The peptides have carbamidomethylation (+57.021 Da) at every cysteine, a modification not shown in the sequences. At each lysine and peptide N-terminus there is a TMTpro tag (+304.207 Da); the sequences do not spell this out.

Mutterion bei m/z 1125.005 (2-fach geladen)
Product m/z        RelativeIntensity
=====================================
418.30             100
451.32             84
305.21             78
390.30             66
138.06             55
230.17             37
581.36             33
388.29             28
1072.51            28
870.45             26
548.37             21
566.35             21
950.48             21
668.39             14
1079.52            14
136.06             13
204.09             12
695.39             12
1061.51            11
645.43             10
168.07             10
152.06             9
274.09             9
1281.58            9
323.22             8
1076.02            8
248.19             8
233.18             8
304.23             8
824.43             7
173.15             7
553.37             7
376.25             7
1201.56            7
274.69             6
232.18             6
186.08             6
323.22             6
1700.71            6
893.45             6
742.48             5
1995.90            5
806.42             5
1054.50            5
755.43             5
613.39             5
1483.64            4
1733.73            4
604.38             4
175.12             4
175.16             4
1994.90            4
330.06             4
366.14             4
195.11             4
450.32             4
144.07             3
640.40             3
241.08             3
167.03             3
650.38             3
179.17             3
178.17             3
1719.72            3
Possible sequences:
  IYSSDSDEGS[Phospho]EEDK (prob. 99%)
Modifications: phosphorylation on S10; Elemental formula: C78[13C]14H144N17[15N]4O41P; Theoretical neutral mass: 2247.9917 Da; Matched intensity: 62%; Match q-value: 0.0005; Protein match: RNA polymerase-associated protein LEO1 (Leo1, Q5XJE5); Taxon: Mus musculus; Precursor neutral mass: 2247.995 Da; Order taken from the database: S6-D7, G9-S10
Fragment matches: 451.32 y1 | 566.35 y2 | 695.39 y3 | 824.43 y4 | 418.30 b1 | 581.36 b2 | 668.39 b3 | 755.43 b4 | 870.45 b5 | 1072.51 b7 | 1201.56 b8 | 806.42 y4-H2O | 893.45 y5-H3PO4 | 950.48 y6-H3PO4 | 1079.52 y7-H3PO4 | 1281.58 y9-H3PO4 | 1483.64 y11-H3PO4 | 1733.73 y13-H3PO4 | 650.38 b3-H2O | 1054.50 b7-H2O | 1700.71 b13-H3PO4 | 390.30 a1 | 553.37 a2 | 640.40 a3 | 1076.02 precursor-H3PO4++ | 305.21 intact tag

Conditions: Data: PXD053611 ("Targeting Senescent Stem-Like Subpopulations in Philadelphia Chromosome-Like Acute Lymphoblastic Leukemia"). Species of origin: Mus musculus. Cleaved with trypsin. Acquisition details: instrument Q Exactive HF, fragmentation HCD.